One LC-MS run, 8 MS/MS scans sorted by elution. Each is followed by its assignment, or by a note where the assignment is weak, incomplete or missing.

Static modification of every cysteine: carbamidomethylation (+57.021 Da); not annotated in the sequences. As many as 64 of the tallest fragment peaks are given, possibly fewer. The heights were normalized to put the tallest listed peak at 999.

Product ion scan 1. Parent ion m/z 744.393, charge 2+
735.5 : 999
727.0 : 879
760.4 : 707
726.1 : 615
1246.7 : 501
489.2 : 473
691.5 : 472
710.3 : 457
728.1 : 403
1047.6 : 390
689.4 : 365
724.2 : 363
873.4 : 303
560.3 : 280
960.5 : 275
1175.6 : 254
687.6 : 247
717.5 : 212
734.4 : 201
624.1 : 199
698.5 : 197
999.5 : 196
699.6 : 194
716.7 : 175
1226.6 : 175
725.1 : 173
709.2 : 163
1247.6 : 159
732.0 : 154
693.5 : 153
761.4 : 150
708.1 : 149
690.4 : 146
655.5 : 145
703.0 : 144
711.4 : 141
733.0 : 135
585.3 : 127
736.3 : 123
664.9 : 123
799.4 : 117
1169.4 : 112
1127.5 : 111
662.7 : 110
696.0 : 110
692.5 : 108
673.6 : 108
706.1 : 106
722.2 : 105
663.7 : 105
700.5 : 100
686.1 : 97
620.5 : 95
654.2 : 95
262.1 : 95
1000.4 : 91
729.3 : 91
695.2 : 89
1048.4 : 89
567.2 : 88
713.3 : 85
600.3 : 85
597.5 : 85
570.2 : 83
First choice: LQAQSSLAEAGAVSR, high
Peaks accounted for:
262.1: y2
489.2: y5
560.3: y6
689.4: y7
760.4: y8
873.4: y9
960.5: y10
1047.6: y11
1175.6: y12
1246.7: y13
624.1: y13²⁺
799.4: b8
999.5: b10
1127.5: b12
1226.6: b13
710.3: b7-H2O
735.5: precursor-H2O²⁺
690.4: y7 iso1
761.4: y8 iso1
1000.4: b10 iso1
1048.4: y11 iso1
1247.6: y13 iso1

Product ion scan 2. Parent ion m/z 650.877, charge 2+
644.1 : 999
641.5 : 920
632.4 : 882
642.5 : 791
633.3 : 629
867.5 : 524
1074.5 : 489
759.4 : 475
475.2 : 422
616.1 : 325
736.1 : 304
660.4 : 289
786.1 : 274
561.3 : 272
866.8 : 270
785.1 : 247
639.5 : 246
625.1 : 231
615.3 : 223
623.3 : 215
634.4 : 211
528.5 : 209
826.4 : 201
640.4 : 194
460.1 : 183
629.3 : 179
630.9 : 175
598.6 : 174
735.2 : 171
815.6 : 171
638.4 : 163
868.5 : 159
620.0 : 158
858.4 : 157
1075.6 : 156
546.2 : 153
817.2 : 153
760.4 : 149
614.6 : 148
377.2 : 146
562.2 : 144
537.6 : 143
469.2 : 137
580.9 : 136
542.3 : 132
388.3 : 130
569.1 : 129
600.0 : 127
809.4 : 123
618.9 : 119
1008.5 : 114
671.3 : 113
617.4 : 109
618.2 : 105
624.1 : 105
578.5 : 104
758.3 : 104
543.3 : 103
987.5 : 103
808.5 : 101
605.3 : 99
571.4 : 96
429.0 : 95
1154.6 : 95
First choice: ILSEVVNASIQK, high
Peaks accounted for:
388.3: y3
475.2: y4
546.2: y5
660.4: y6
759.4: y7
858.4: y8
987.5: y9
1074.5: y10
542.3: b5
826.4: b8
1154.6: b11
623.3: b6-H2O
808.5: b8-H2O
809.4: b8-NH3
1008.5: b10-H2O
624.1: b6-H2O iso1
760.4: y7 iso1
1075.6: y10 iso1

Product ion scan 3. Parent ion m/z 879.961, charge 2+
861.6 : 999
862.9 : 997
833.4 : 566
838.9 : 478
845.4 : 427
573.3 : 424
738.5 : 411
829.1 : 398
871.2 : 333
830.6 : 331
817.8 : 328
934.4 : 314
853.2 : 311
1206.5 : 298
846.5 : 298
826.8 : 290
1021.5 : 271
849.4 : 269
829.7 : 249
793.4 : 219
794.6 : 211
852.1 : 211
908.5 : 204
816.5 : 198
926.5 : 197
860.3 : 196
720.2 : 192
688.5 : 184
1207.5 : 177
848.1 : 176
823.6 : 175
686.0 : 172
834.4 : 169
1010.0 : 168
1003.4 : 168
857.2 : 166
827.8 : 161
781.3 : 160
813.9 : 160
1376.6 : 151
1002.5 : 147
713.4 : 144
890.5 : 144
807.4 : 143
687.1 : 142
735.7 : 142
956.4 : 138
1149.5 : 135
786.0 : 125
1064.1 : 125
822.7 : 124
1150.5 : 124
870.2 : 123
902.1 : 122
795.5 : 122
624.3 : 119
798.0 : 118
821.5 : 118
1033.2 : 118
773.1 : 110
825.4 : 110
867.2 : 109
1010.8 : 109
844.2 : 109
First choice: VALVGLGQSTPSTAAACR, fairly high
Peaks accounted for:
833.4: y8
934.4: y9
1021.5: y10
1149.5: y11
1206.5: y12
1376.6: y14
830.6: y17²⁺
738.5: b8
825.4: b9
926.5: b10
807.4: b9-H2O
908.5: b10-H2O
871.2: precursor-H2O²⁺
834.4: y8 iso1
1150.5: y11 iso1
1207.5: y12 iso1

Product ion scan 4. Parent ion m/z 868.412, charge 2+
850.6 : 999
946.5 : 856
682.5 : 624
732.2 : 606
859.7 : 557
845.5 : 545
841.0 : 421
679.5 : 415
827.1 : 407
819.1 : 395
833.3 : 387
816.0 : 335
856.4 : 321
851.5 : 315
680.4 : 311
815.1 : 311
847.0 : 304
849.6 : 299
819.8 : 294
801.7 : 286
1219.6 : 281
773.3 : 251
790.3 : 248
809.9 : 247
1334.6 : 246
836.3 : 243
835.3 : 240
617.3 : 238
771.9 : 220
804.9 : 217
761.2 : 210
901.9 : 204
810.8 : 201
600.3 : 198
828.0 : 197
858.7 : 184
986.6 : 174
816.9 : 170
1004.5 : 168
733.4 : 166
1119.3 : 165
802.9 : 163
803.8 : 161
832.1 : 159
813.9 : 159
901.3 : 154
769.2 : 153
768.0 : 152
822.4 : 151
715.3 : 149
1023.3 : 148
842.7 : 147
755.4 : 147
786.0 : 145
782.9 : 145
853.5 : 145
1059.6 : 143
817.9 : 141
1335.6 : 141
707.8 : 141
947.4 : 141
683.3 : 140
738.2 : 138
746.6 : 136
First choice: SNSLDCITLDGDQVAK, high
Peaks accounted for:
617.3: y6
732.2: y7
845.5: y8
946.5: y9
1059.6: y10
1219.6: y11
1334.6: y12
768.0: y14²⁺
790.3: b7
1004.5: b9
1119.3: b10
600.3: y6-NH3
773.3: b7-NH3
715.3: y7-NH3 or y13-H2O²⁺
859.7: precursor-H2O²⁺
733.4: y7 iso1
947.4: y9 iso1
1335.6: y12 iso1

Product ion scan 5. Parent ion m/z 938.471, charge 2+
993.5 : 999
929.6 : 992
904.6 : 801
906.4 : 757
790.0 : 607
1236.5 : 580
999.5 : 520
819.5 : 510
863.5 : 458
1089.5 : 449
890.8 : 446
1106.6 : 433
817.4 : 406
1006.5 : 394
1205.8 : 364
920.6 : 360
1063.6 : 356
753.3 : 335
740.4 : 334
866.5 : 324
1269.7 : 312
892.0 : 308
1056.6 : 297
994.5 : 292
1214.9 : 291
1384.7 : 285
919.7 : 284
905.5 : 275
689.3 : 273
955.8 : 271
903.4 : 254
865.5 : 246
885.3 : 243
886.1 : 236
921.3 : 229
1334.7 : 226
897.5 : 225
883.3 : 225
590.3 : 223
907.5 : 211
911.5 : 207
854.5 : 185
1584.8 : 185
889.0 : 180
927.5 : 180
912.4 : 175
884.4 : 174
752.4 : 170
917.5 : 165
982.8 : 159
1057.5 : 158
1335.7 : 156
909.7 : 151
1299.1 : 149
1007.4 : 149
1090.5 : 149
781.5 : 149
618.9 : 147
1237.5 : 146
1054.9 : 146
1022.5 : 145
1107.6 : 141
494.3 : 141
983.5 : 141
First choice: QYTVDYISSPEVSFLK, high
Peaks accounted for:
494.3: y4
819.5: y7
906.4: y8
993.5: y9
1106.6: y10
1269.7: y11
1384.7: y12
1584.8: y14
883.3: b7
1057.5: b9
590.3: b5-NH3
752.4: b6-H2O
753.3: b6-NH3
865.5: b7-H2O or y15-H2O²⁺
929.6: precursor-H2O²⁺
907.5: y8 iso1
994.5: y9 iso1
1107.6: y10 iso1

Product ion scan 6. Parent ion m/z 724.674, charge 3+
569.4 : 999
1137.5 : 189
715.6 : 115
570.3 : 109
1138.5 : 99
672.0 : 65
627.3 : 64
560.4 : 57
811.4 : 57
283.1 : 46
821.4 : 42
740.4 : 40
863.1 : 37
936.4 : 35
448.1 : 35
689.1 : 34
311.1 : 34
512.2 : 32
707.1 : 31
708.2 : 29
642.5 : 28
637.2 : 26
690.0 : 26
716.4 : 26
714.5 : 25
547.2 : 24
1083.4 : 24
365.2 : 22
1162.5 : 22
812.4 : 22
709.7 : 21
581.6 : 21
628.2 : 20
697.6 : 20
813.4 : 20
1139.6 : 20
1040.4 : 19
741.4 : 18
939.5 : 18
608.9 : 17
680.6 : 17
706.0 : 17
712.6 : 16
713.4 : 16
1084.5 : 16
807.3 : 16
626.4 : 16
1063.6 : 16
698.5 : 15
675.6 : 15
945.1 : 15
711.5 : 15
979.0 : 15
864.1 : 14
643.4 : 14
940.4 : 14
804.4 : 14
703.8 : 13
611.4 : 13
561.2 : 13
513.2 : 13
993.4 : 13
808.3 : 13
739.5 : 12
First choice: GILGYTDEDVVSNDFVGDTR, medium or GILGYTEDDVVSTDFVGDNR, very low
Different peptides fit this precursor.
Peaks accounted for for the first candidate:
448.1: y4
547.2: y5
1162.5: b11
863.1: b16²⁺
821.4: a8

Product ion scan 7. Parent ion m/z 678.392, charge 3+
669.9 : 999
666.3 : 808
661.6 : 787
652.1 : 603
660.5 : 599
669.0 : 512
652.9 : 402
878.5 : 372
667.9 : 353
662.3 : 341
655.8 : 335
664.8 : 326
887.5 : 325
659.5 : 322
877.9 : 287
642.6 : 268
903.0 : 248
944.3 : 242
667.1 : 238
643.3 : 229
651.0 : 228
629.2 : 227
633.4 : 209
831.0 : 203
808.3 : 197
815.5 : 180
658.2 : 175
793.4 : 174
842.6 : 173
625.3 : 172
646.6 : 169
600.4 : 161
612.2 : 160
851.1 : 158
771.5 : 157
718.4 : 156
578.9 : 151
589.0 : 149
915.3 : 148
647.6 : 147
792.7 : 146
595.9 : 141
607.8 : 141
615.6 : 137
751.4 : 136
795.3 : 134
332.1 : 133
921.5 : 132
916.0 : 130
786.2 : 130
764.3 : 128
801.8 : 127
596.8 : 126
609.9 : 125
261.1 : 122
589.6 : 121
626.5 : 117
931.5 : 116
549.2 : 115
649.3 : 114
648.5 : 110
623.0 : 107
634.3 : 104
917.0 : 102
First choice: LFAVGTSASLIGTGVTNAIIK, fairly high
Peaks accounted for:
659.5: y6
815.5: y8
600.4: y12²⁺
261.1: b2
332.1: b3
609.9: b13²⁺
795.3: b17²⁺
831.0: b18²⁺
944.3: b20²⁺
887.5: b19²⁺ or y19²⁺

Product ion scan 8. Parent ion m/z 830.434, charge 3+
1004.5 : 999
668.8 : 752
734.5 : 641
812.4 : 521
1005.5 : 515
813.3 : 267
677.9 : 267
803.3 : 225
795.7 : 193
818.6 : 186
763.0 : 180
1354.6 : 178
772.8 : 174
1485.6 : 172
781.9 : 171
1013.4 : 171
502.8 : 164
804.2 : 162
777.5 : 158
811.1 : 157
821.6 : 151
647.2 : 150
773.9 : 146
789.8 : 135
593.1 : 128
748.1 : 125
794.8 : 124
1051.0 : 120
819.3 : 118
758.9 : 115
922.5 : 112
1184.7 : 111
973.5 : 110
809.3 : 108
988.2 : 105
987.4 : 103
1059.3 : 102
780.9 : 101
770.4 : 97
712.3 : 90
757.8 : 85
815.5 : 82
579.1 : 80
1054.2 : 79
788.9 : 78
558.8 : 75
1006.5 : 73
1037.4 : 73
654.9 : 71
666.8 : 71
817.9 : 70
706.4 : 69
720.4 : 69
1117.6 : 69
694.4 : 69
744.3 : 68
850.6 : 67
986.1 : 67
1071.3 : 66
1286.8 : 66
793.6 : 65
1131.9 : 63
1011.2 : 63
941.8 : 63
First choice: VGAEASLEQWITSLPFITVGENK, fairly high
Peaks accounted for:
647.2: y6
1004.5: y9
502.8: y9²⁺
1117.6: y10
803.3: y14²⁺
988.2: y17²⁺
1071.3: b10
1184.7: b11
593.1: b11²⁺
1485.6: b14
1051.0: b20²⁺
987.4: y9-NH3
1354.6: b13-H2O
677.9: b13-H2O²⁺
734.5: b14-H2O²⁺
922.5: y16-H2O²⁺ or b17²⁺
1005.5: y9 iso1

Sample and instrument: The digestion used trypsin. Fragmentation mode: CID. Expect fragment mass errors of up to 0.5 m/z.